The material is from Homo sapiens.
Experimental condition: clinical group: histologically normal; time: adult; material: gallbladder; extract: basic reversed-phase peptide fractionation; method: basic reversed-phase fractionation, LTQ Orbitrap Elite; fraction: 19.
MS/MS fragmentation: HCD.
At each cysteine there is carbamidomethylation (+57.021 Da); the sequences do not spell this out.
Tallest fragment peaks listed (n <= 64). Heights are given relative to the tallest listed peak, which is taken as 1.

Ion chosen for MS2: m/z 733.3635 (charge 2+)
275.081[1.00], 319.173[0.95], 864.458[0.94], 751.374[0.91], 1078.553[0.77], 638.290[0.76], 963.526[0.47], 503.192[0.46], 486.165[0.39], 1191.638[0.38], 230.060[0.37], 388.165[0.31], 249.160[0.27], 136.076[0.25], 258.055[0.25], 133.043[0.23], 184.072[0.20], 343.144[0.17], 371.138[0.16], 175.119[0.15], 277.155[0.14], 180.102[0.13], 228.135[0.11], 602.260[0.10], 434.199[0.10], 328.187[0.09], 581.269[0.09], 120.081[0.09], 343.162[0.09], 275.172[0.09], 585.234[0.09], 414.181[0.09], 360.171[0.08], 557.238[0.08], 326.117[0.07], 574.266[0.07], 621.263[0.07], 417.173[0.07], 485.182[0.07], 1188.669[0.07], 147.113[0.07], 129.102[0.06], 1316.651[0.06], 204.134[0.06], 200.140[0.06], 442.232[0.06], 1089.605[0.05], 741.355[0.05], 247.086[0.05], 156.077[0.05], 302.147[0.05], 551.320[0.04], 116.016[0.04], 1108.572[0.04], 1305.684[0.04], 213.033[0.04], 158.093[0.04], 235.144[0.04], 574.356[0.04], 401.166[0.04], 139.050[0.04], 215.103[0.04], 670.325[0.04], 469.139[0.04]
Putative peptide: CNLDVILGFDGSR (confidence 99%)
PTMs: only the fixed ones | Formula: C62H100N18O21S | Theoretical neutral mass: 1464.7031 Da | Source protein: Collagen alpha-3(VI) chain (COL6A3, P12111) | Precursor neutral mass: 1464.712 Da
Assignments: imm. F at 120.081, a1 at 133.043, y1-NH3 at 158.093, y1 at 175.119, internal NL-CO at 200.140, internal DV at 215.103, internal NL at 228.135, a2 at 247.086, b2-NH3 at 258.055, b2 at 275.081, y3-NH3 at 302.147, y3 at 319.173, internal LDV at 328.187, internal NLD at 343.162, a3 at 360.171, b3-NH3 at 371.138, b3 at 388.165, y4-NH3 at 417.173, y4 at 434.199, internal NLDV at 442.232, b4-H2O at 485.182, b4-NH3 at 486.165, b4 at 503.192, a5 at 574.266, y5 at 581.269, b5-NH3 at 585.234, b5 at 602.260, y6-NH3 at 621.263, y6 at 638.290, y7 at 751.374, y8 at 864.458, y9 at 963.526, y10 at 1078.553, y11 at 1191.638, y12 at 1305.684